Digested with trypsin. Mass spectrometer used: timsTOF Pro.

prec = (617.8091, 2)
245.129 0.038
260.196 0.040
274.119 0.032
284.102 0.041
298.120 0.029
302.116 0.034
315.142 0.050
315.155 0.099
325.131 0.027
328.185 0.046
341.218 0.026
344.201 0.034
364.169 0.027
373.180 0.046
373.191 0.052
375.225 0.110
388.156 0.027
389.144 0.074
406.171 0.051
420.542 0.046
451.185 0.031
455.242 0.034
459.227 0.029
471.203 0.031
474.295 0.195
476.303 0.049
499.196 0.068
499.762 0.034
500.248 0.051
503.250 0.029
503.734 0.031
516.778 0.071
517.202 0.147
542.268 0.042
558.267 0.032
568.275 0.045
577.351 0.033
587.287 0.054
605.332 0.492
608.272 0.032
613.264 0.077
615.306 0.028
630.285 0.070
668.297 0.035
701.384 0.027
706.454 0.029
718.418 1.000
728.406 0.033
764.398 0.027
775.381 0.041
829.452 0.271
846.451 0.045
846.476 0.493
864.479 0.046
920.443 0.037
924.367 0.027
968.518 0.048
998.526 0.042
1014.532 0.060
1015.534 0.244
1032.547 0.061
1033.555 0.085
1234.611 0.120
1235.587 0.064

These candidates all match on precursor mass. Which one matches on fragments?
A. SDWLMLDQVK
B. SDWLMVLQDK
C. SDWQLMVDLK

C.

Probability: 99%
Assigned peaks:
- 245.129: LM internal
- 260.196: y(2)
- 315.142: WQ internal
- 328.185: VDL internal
- 344.201: LMV internal
- 373.191: QLM internal
- 375.225: y(3)
- 389.144: b(3)
- 459.227: LMVD internal
- 474.295: y(4)
- 499.196: b(4)-H2O
- 516.778: y(8)++
- 517.202: b(4)
- 605.332: y(5)
- 613.264: b(5)-NH3
- 630.285: b(5)
- 701.384: y(6)-NH3
- 718.418: y(6)
- 829.452: y(7)-NH3
- 846.476: y(7)
- 1014.532: y(8)-H2O
- 1015.534: y(8)-NH3
- 1032.547: y(8)
- 1234.611: precursor